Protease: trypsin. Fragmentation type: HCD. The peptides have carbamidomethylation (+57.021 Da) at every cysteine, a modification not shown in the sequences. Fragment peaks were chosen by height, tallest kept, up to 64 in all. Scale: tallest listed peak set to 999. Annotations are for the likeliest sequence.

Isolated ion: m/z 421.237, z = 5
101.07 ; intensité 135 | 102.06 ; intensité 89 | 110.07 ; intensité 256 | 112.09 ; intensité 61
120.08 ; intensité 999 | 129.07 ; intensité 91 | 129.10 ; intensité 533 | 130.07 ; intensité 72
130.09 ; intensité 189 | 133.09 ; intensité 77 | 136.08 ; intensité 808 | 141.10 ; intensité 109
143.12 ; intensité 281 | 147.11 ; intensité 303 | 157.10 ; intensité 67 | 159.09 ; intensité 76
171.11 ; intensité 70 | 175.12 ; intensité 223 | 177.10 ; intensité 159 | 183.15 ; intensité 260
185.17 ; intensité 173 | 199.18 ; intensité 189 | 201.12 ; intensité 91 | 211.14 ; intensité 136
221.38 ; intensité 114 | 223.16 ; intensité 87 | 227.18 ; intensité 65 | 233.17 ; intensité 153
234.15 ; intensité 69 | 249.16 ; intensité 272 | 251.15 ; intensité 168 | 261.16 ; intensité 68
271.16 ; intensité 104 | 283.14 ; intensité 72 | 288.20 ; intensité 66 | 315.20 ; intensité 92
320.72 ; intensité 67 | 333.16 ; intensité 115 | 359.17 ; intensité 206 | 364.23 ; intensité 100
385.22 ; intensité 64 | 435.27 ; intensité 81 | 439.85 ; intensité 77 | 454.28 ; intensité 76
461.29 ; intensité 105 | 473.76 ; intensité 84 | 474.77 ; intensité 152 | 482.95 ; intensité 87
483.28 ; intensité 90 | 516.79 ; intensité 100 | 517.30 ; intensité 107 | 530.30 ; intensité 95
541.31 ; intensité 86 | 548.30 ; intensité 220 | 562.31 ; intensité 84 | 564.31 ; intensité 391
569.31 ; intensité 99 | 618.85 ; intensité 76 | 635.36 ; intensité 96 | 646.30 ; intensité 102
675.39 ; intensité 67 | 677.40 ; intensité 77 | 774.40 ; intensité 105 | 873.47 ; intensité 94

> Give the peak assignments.
129.10 y1-H2O | 147.11 y1 | 110.07 immonium H | 359.17 b3 | 130.09 y1-NH3 | 774.40 y7 | 646.30 y6 | 569.31 b5 | 873.47 y8 | 315.20 y3 | 201.12 y2-NH3 | 483.28 y13+++ 13C | 102.06 immonium E | 482.95 y13+++ | 541.31 a5 | 562.31 y10++ | 618.85 y11++ | 675.39 y12++ | 112.09 immonium R-NH3

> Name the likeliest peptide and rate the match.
{"DSRPLSPILHIVKDESPAK": "99%"}

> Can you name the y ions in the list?
y1, y3, y6, y7, y8, y10, y11, y12 and y13.

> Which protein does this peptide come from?
Protein transport protein Sec24B (SEC24B, O95487), residues 1219 to 1237.

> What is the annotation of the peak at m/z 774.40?
Peak at m/z 774.40, assigned y7: the last 7 residues (KDESPAK), charge 1+.

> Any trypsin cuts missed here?
Number missed: 1, directly after K13.